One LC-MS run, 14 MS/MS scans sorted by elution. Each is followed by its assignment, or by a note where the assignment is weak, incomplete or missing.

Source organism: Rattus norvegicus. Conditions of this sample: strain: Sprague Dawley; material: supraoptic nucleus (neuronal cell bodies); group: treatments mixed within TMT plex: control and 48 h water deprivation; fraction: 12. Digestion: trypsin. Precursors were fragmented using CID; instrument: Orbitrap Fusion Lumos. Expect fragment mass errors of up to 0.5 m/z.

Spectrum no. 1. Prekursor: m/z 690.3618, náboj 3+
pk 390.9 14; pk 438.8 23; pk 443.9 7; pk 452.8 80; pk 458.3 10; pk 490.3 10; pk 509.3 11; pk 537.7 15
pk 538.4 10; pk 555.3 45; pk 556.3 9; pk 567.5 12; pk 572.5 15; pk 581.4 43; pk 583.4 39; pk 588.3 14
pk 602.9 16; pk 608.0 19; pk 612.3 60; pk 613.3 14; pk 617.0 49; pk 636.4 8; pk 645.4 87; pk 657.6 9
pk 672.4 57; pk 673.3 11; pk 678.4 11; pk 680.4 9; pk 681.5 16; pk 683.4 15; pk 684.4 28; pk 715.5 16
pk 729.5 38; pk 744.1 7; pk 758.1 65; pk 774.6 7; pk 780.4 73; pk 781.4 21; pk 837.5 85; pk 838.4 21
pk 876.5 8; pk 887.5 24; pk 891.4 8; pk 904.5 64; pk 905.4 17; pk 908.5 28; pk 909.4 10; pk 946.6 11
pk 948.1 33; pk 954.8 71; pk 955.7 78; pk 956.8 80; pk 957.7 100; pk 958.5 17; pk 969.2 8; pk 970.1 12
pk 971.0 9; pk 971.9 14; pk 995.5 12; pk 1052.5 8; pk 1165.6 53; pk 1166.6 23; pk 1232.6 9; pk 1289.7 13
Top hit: [TMTpro]-RGSP[Oxidation]GEP[Oxidation]GSAGPAGPP[Oxidation]GLR
Certainty: moderate, 70%
Could also be: none in contention
Assignments:
  645.4 b11++
  837.5 y9+
  452.8 b6++
  780.4 y8+
  758.1 b14++
  904.5 b6+
  612.3 y6+
  1165.6 y13+
  617.0 b10++
  555.3 y5+
  581.4 b9++
  583.4 y13++
  729.5 b13++
  948.1 b18++
  684.4 prec-H2O+++
  908.5 y10+
  887.5 b6-NH3+
  1166.6 y13+ iso1
  781.4 y8+ iso1
  838.4 y9+ iso1
  608.0 b10-H2O++
  905.4 b6+ iso1
  683.4 y7+
  572.5 b9-H2O++
  588.3 b3-NH3+
  390.9 y8++
  613.3 y6+ iso1
  1289.7 b11+
  995.5 y11+
  509.3 b7++
  909.4 y10+ iso1
  458.3 y4+
  490.3 a2+
  556.3 y5+ iso1
  1232.6 b10+
  876.5 a6+
  1052.5 y12+
  636.4 b11-H2O++
  443.9 b6-H2O++

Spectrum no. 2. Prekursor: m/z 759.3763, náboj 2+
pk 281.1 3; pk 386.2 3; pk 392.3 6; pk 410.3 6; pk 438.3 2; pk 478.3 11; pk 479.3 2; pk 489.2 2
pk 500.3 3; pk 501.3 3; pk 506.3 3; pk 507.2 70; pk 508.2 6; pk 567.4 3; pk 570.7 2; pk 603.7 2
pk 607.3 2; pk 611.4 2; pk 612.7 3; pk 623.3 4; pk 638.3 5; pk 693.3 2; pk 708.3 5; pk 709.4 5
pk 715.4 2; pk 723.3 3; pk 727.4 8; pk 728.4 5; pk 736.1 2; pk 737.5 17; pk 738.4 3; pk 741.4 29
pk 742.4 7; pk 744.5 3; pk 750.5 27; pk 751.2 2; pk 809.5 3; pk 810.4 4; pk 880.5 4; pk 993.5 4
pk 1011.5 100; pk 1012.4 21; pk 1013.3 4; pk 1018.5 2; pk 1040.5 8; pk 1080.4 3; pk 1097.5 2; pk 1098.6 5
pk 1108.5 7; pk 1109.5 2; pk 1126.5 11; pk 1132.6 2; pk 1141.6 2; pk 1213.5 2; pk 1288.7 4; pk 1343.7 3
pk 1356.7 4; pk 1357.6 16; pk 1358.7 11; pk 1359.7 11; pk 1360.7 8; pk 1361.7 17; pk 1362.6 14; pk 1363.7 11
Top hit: [TMTpro]-SN[Deamidated]MATTETTTR
Certainty: very strong, 99%
Could also be: none in contention
Source protein: RCG35999, isoform CRA_b (Smtn, A6IKC2); Taxon: Rattus norvegicus
Assignments:
  1011.5 y9+
  507.2 b2+
  750.5 prec-H2O++
  1012.4 y9+ iso1
  478.3 y4+
  1126.5 y10+
  1040.5 b7+
  1108.5 y10-H2O+
  508.2 b2+ iso1
  392.3 b1+
  638.3 b3+
  709.4 b4+
  708.3 y6+
  880.5 y8+
  993.5 y9-H2O+
  810.4 b5+
  1343.7 b10+
  506.3 y9++
  809.5 y7+
  607.3 y5+
  489.2 b2-H2O+
  1141.6 b8+

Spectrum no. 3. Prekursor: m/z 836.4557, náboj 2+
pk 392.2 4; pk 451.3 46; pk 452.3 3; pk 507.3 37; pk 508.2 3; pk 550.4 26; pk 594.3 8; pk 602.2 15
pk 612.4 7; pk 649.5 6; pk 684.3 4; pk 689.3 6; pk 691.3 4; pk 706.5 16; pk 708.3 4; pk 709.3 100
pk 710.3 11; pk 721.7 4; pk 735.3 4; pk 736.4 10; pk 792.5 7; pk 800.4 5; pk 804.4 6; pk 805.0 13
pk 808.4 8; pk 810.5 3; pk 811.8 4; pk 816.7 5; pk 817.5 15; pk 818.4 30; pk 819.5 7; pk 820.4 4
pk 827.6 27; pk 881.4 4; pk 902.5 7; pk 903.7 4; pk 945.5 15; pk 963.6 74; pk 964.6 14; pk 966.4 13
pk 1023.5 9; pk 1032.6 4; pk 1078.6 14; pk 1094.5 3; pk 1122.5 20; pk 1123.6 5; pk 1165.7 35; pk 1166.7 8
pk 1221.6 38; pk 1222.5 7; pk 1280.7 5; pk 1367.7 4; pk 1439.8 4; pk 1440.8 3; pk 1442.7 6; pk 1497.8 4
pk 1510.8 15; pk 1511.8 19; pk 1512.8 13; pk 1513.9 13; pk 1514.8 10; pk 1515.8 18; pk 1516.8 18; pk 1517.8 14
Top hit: [TMTpro]-SDSN[Deamidated]EQGVVK[TMTpro]
Certainty: very strong, 99%
Could also be: none in contention
Source protein: Thioredoxin-related transmembrane protein 4 (Tmx4, G3V912); Taxon: Rattus norvegicus
Assignments:
  709.3 b4+
  963.6 y6+
  451.3 y1+
  1221.6 b9+
  507.3 b2+
  1165.7 y8+
  827.6 prec-H2O++
  550.4 y2+
  1122.5 b8+
  706.5 y4+
  945.5 y6-H2O+
  817.5 y5-NH3+
  964.6 y6+ iso1
  1078.6 y7+
  966.4 b6+
  710.3 b4+ iso1
  1023.5 b7+
  594.3 b3+
  1166.7 y8+ iso1
  1222.5 b9+ iso1
  649.5 y3+
  1123.6 b8+ iso1
  1280.7 y9+
  392.2 b1+
  691.3 b4-H2O+
  810.5 a5+
  452.3 y1+ iso1
  508.2 b2+ iso1
  1094.5 a8+

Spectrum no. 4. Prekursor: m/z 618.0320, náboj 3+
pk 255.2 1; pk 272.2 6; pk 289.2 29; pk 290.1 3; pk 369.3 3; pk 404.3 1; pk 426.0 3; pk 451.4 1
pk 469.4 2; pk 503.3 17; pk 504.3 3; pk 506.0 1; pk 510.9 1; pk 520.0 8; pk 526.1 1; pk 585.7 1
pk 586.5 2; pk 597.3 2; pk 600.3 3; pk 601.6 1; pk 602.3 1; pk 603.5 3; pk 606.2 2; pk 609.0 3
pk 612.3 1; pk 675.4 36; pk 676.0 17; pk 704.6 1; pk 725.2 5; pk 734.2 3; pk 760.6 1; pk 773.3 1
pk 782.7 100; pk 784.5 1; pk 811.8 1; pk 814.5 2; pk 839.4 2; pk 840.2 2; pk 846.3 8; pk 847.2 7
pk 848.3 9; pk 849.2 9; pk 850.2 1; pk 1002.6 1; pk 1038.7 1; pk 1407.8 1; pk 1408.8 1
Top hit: [TMTpro]-K[TMTpro]ISTPVDVN[Deamidated]NR
Certainty: very strong, 98%
Could also be: none in contention
Source protein: T-complex protein 1 subunit gamma (Cct3, Q6P502); Taxon: Rattus norvegicus
Assignments:
  782.7 b9++
  675.4 b7++
  289.2 y2+
  503.3 y4+
  520.0 b4++
  272.2 y2-NH3+
  725.2 b8++
  600.3 y5-H2O+
  609.0 b6-H2O++
  426.0 b2++
  504.3 y4+ iso1
  369.3 b1++
  469.4 b3++
  839.4 b10++
  814.5 y7+
  1002.6 y9+

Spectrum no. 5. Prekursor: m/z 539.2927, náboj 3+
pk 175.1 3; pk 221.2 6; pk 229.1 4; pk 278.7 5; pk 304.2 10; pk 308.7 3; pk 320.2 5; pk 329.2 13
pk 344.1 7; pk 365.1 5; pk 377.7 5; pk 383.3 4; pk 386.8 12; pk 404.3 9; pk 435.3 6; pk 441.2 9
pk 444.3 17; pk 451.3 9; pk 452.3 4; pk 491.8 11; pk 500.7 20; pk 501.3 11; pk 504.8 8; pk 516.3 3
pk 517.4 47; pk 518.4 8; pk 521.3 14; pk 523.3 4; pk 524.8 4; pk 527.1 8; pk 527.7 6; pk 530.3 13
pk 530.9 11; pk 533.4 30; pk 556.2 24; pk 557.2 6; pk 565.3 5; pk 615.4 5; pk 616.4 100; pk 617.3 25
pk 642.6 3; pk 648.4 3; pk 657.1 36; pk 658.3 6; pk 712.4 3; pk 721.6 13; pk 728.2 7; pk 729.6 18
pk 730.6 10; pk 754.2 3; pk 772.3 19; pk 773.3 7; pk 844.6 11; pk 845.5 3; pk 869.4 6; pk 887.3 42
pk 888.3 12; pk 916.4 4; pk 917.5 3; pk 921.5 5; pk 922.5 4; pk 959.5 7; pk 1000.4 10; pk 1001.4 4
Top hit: [TMTpro]-VLVLDDTN[Deamidated]HER
Certainty: very strong, 99%
Could also be: none in contention
Source protein: 2',3'-cyclic-nucleotide 3'-phosphodiesterase (Cnp, P13233); Taxon: Rattus norvegicus
Assignments:
  616.4 b3+
  517.4 b2+
  887.3 y7+
  657.1 b9++
  533.4 prec-H2O+++
  617.3 b3+ iso1
  556.2 y4+
  500.7 y8++
  772.3 y6+
  729.6 b4+
  444.3 y7++
  721.6 b10++
  329.2 y5++
  386.8 y6++
  888.3 y7+ iso1
  844.6 b5+
  530.9 b7++
  491.8 y8-H2O++
  1000.4 y8+
  730.6 b4+ iso1
  304.2 y2+
  404.3 b1+
  441.2 y3+
  518.4 b2+ iso1
  959.5 b6+
  773.3 y6+ iso1
  869.4 y7-H2O+
  557.2 y4+ iso1
  221.2 y3++
  278.7 y4++
  1001.4 y8+ iso1
  175.1 y1+
  845.5 b5+ iso1

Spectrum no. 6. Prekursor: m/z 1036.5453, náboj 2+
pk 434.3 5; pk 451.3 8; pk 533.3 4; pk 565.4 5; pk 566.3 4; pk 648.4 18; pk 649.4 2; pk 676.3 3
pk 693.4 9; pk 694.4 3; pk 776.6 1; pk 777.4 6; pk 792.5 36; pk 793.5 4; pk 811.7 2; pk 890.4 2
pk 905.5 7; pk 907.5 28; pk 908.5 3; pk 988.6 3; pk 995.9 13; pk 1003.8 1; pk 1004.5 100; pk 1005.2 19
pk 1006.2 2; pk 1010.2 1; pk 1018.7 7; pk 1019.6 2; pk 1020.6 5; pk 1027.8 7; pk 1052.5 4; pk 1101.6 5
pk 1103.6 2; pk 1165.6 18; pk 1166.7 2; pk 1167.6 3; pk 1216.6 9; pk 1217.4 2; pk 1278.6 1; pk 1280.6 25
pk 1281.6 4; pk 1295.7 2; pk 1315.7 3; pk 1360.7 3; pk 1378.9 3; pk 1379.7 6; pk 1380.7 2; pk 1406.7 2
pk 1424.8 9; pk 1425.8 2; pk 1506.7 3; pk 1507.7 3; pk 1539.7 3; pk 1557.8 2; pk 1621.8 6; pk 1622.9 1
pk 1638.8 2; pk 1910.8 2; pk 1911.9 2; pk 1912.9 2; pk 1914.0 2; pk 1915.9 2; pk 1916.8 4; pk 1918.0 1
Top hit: [TMTpro]-EVDEQM[Oxidation]LN[Deamidated]VQNK[TMTpro]
Certainty: strong, 90%
Could also be: [TMTpro]-EVDEQM[Oxidation]LNVQN[Deamidated]K[TMTpro], very weak, 5%
Same sequence; the site is what is uncertain.
Assignments under the best match:
  792.5 y4+
  907.5 y5+
  1280.6 b8+
  648.4 b3+
  1165.6 b7+
  693.4 y3+
  1424.8 y9+
  451.3 y1+
  905.5 b5+
  1027.8 prec-H2O++
  777.4 b4+
  1379.7 b9+
  1020.6 y6+
  565.4 y2+
  1052.5 b6+
  793.5 y4+ iso1
  1281.6 b8+ iso1
  533.3 b2+
  676.3 y3-NH3+
  1167.6 y7+
  1507.7 b10+
  694.4 y3+ iso1
  1539.7 y10+
  908.5 y5+ iso1
  890.4 y5-NH3+
  1166.7 b7+ iso1
  1638.8 y11+
  1295.7 y8+
  1425.8 y9+ iso1
  1380.7 b9+ iso1
  1406.7 y9-H2O+
  649.4 b3+ iso1

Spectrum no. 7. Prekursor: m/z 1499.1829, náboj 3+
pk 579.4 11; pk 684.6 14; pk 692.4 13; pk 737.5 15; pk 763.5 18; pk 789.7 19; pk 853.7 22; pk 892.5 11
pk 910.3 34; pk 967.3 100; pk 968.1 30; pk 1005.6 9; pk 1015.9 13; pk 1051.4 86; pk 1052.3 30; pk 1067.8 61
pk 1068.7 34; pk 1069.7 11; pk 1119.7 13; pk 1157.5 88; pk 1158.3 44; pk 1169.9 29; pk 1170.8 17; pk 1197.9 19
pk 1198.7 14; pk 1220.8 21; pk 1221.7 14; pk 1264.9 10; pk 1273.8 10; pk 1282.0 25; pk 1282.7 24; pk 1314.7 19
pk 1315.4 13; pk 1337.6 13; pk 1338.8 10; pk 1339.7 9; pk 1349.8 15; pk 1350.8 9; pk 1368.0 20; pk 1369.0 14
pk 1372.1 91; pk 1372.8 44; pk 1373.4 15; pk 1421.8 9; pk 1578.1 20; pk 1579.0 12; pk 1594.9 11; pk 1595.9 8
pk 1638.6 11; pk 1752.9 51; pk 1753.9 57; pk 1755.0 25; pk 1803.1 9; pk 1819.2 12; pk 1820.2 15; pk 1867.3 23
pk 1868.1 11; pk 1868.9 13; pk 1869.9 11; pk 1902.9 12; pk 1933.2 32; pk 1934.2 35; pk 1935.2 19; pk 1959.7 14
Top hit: [TMTpro]-K[TMTpro]K[TMTpro]PTPIQLNPAPDGSAVN[Deamidated]GTSSAETNLEALQK[TMTpro] selected as M+1
Certainty: strong, 85%
Could also be: none in contention
Source protein: Dual specificity mitogen-activated protein kinase kinase 1 (Map2k1, Q01986); Taxon: Rattus norvegicus
Assignments:
  967.3 b9++
  1372.1 b18++
  1157.5 b13++
  1051.4 b11++
  1753.9 y14+ iso1
  1752.9 y14+
  1934.2 b9+ iso1
  910.3 b8++
  1933.2 b9+
  1169.9 b2+
  1282.0 y23++
  853.7 b7++
  1220.8 y8+
  1368.0 b4+
  1578.1 b6+
  1197.9 y21++
  789.7 b6++
  1314.7 b17++
  763.5 y4+
  1170.8 b2+ iso1
  737.5 b1+
  1349.8 y9+
  1820.2 b8+ iso1
  684.6 b4++
  1369.0 b4+ iso1
  1221.7 y8+ iso1
  1868.9 y15+ iso1
  692.4 y3+
  1015.9 b10++
  1119.7 y7+
  1819.2 b8+
  1579.0 b6+ iso1
  892.5 y5+
  579.4 y2+
  1594.9 y12+
  1868.1 y15+
  1264.9 b16++
  1005.6 y6+
  1350.8 y9+ iso1
  1595.9 y12+ iso1

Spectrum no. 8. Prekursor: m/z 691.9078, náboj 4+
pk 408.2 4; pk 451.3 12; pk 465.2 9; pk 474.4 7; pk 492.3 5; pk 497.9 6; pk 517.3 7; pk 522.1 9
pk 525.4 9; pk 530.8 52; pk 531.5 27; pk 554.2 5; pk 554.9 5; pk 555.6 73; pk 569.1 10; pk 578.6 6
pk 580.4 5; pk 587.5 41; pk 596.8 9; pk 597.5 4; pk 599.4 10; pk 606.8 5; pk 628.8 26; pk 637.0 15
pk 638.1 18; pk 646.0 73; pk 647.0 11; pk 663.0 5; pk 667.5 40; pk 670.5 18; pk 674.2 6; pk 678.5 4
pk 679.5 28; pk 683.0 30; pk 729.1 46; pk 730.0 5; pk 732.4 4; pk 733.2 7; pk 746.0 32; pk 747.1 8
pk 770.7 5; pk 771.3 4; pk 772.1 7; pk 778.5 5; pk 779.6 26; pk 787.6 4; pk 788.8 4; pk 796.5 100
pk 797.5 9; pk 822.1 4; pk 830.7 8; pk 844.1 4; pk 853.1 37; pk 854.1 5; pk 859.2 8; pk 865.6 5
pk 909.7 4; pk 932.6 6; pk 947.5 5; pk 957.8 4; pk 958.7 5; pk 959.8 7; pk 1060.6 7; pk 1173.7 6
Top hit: [TMTpro]-VISQTNLITTVT[Phospho]PEK[TMTpro]K[TMTpro]
Certainty: moderate, 70%
Could also be: [TMTpro]-VISQTNLITT[Phospho]VTPEK[TMTpro]K[TMTpro], very weak, 25%
Same sequence; the site is what is uncertain.
Assignments under the best match:
  796.5 y8++
  646.0 y5++ or y12-H3PO4+++
  555.6 y4++
  530.8 b7++
  729.1 b11-H2O++
  587.5 b8++
  667.5 prec-H3PO4++++
  853.1 y9++
  746.0 y7++
  679.5 b10-H2O++
  531.5 y8+++
  779.6 b12-H3PO4++
  628.8 b9-H2O++
  638.1 b9++
  451.3 y1+
  569.1 y9+++
  1060.6 b7+
  517.3 b2+
  1173.7 b8+
  865.6 y2-H2O+
  947.5 b6+
  732.4 b4+
  909.7 y10++

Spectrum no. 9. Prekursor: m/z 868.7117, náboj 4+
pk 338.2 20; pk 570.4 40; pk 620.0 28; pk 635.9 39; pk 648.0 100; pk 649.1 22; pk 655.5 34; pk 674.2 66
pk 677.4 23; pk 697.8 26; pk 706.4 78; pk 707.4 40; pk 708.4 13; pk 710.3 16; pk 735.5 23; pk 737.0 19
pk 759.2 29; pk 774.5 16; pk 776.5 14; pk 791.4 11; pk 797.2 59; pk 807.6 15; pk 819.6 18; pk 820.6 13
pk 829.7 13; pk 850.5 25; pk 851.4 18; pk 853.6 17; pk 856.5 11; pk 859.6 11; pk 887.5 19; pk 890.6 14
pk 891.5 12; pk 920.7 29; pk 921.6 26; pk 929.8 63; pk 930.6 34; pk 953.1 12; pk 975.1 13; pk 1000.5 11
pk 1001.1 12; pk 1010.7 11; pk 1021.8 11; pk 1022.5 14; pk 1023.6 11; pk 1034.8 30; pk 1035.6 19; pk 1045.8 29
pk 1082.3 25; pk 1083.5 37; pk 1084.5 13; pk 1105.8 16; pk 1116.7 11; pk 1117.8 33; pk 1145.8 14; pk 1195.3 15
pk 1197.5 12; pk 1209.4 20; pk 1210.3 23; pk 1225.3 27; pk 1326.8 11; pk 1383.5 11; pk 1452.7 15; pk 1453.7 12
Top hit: [TMTpro]-IIENLHDVAYK[TMTpro]N[Deamidated]ALANPLYC[Carbamidomethyl]PDYR
Certainty: strong, 90%
Could also be: [TMTpro]-IIENLHDVAYK[TMTpro]NALAN[Deamidated]PLYC[Carbamidomethyl]PDYR, very weak, 5%
Same sequence; the site is what is uncertain.
Source protein: Cytochrome b-c1 complex subunit 2, mitochondrial (Uqcrc2, P32551); Taxon: Rattus norvegicus
Assignments under the best match:
  674.2 b12+++
  797.2 b16+++
  570.4 b7++
  1083.5 y8+
  655.5 b9++
  1117.8 y16++
  759.2 b15+++
  1045.8 b22+++ or b13++
  620.0 b8++
  1082.3 y15++
  338.2 y2+
  887.5 b5+
  737.0 b10++
  774.5 b4+
  710.3 y5+
  1195.3 b16++
  1452.7 y12+
  829.7 b17+++
  1084.5 y8+ iso1
  1197.5 y9+
  953.1 b11++
  1453.7 y12+ iso1
  859.6 a5+
  1010.7 b12++
  1000.5 y14++

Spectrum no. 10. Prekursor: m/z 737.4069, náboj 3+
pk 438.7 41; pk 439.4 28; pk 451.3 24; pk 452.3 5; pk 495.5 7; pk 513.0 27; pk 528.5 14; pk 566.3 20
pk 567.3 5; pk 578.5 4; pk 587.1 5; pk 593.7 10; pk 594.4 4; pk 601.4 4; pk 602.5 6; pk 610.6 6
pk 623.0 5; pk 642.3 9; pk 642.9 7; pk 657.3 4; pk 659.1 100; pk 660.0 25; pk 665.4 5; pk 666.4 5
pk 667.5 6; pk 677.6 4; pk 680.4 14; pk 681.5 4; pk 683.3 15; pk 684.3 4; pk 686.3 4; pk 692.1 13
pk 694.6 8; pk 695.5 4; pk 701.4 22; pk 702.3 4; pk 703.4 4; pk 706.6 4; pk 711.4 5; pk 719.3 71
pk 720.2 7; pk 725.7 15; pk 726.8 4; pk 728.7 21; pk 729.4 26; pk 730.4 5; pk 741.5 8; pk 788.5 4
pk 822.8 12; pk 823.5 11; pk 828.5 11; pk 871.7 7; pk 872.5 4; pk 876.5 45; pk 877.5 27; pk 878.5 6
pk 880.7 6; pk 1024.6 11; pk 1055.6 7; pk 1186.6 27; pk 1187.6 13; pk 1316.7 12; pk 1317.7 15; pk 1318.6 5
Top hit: [TMTpro]-YIVPDYMPVVYDK[TMTpro]
Certainty: very strong, 99%
Could also be: none in contention
Assignments:
  1186.6 b7+
  513.0 y6++
  729.4 y3+
  451.3 y1+
  566.3 y2+
  680.4 b3+
  528.5 b6++
  692.1 b9++
  1187.6 b7+ iso1
  822.8 b11++
  1024.6 y6+
  828.5 y4+
  593.7 b7++
  642.3 b8++
  741.5 b10++
  1055.6 b6+
  880.7 b12++
  567.3 y2+ iso1
  452.3 y1+ iso1
  711.4 y3-H2O+
  730.4 y3+ iso1
  681.5 b3+ iso1
  578.5 y7++

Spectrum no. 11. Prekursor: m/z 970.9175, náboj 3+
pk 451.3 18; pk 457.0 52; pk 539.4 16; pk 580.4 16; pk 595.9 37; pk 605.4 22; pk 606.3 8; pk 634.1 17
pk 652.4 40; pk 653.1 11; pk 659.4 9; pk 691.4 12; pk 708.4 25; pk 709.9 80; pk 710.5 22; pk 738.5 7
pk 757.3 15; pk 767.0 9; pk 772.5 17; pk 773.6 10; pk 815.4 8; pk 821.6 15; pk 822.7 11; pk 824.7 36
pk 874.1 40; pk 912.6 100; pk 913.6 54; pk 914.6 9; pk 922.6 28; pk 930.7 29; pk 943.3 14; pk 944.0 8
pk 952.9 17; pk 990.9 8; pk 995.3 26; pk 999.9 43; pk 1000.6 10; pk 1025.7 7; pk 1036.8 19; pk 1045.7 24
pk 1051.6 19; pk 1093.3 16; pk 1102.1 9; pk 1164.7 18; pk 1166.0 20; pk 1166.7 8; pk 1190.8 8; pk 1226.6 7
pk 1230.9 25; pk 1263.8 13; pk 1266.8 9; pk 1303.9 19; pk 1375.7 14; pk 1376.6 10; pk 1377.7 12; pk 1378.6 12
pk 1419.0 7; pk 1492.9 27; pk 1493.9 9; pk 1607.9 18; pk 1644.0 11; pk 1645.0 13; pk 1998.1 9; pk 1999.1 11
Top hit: [TMTpro]-K[TMTpro]VQLLLN[Deamidated]GGDVLETLQEK[TMTpro]
Certainty: very strong, 99%
Could also be: none in contention
Source protein: Glutamate--cysteine ligase catalytic subunit (Gclc, P19468); Taxon: Rattus norvegicus
Assignments:
  652.4 b6++
  874.1 b11++
  595.9 b5++
  824.7 b10++
  930.7 b12++
  922.6 y5+
  1492.9 y11+
  995.3 b13++
  1230.9 b17++
  708.4 y3+
  1045.7 b14++
  1303.9 b6+
  1036.8 b14-H2O++
  1051.6 y6+
  1607.9 y12+
  1164.7 y7+
  451.3 y1+
  539.4 b4++
  1093.3 b15-H2O++
  580.4 y2+
  821.6 y4+
  1263.8 y8+
  691.4 y3-NH3+
  1102.1 b15++
  767.0 b9++
  1493.9 y11+ iso1
  1190.8 b5+
  1419.0 b7+

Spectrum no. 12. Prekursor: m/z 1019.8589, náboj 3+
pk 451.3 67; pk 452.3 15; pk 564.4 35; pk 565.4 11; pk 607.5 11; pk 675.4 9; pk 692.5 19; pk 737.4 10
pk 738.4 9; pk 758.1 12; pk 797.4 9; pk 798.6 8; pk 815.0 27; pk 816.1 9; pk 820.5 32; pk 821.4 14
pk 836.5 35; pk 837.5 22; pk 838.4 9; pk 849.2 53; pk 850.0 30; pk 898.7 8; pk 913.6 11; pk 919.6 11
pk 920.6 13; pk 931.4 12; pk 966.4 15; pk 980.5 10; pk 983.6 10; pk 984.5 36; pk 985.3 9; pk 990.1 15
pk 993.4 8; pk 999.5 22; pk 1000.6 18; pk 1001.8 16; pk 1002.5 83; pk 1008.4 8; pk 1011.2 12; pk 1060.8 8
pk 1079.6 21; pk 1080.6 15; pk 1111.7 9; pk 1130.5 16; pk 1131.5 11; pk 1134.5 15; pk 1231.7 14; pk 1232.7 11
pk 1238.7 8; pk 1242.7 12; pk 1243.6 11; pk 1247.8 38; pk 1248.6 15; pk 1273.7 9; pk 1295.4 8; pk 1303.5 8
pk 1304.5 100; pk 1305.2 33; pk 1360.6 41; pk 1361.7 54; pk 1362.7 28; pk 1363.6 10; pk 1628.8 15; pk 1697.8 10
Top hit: [TMTpro]-GFEVVYMTEPIDEYC[Carbamidomethyl]VQQLK[TMTpro] selected as M+1
Certainty: weak, 45%
Could also be: [TMTpro]-GFEVVYMTEPIDEYC[Carbamidomethyl]VQ[Deamidated]QLK[TMTpro], very weak, 25%
Deamidation and a 13C precursor both add about 1 Da.
Assignments under the best match:
  451.3 y1+
  849.2 y11++
  1360.6 b9+
  836.5 b5+
  564.4 y2+
  820.5 y4+
  999.5 b6+
  837.5 b5+ iso1
  1079.6 y6+
  692.5 y3+
  1000.6 b6+ iso1
  1130.5 b7+
  452.3 y1+ iso1
  1080.6 y6+ iso1
  1231.7 b8+
  821.4 y4+ iso1
  1242.7 y7+
  913.6 y12++
  1232.7 b8+ iso1
  919.6 y5+
  565.4 y2+ iso1
  1243.6 y7+ iso1
  1131.5 b7+ iso1
  980.5 b14-H2O++
  737.4 b4+
  675.4 y3-NH3+
  1303.5 b19++

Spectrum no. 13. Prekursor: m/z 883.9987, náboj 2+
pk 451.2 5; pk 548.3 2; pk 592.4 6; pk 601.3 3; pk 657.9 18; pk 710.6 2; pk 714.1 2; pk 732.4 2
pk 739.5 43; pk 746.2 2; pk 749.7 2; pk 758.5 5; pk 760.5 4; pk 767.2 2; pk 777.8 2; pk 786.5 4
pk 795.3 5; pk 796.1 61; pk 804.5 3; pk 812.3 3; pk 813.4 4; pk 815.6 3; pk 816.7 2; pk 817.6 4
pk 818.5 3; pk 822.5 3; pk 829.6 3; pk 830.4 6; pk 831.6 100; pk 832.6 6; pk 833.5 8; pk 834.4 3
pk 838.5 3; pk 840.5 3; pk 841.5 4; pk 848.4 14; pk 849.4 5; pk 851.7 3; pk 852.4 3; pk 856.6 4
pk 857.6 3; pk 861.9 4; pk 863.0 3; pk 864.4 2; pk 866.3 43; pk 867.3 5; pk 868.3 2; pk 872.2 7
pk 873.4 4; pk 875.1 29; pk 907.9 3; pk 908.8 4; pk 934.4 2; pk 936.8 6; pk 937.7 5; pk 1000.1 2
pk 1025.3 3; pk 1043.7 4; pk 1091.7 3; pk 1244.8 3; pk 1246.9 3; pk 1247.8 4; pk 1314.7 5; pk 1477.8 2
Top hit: [TMTpro]-VAEQTPLSALYLAS
Certainty: strong, 90%
Could also be: none in contention
Source protein: Aldehyde dehydrogenase X, mitochondrial (Aldh1b1, Q66HF8); Taxon: Rattus norvegicus
Assignments:
  875.1 prec-H2O++
  833.5 b5+
  1314.7 b10+
  1043.7 b7+
  834.4 b5+ iso1
  1477.8 b11+
  934.4 y9+
  732.4 b4+
  548.3 y5-H2O+

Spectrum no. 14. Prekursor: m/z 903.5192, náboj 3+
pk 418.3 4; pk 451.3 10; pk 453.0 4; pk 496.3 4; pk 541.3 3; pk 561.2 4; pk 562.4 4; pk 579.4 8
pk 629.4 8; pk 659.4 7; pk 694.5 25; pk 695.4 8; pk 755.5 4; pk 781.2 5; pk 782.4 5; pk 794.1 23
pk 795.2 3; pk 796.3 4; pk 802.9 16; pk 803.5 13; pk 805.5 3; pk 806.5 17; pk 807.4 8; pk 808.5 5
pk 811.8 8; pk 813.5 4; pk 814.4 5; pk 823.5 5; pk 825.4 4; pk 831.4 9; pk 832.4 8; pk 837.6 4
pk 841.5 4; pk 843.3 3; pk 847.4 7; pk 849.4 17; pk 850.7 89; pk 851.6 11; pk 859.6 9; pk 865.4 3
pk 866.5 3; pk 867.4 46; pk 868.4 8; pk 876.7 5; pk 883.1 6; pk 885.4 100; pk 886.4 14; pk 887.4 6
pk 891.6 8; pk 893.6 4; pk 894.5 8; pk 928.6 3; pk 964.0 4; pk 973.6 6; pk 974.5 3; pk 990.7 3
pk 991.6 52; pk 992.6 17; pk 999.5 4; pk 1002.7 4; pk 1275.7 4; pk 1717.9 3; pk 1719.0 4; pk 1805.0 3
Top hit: [TMTpro]-IQIFPVDSAIDTISPLN[Deamidated]QK[TMTpro]
Certainty: very strong, 98%
Could also be: none in contention
Source protein: Protein phosphatase 1 regulatory subunit 21 (Ppp1r21, F1LYZ8); Taxon: Rattus norvegicus
Assignments:
  885.4 b5-H2O+
  850.7 b13-H2O++
  991.6 y6+
  694.5 y3+
  794.1 b12-H2O++
  806.5 b4+
  992.6 y6+ iso1
  802.9 b12++
  886.4 b5-H2O+ iso1
  451.3 y1+
  859.6 b13++
  579.4 y2+
  695.4 y3+ iso1
  629.4 b9-H2O++
  659.4 b3+
  973.6 y6-H2O+
  562.4 y2-NH3+
  1719.0 b13+ iso1
  496.3 y6++
  1002.7 b6+
  1275.7 b9+
  418.3 b1+
  1717.9 b13+
  1805.0 b14+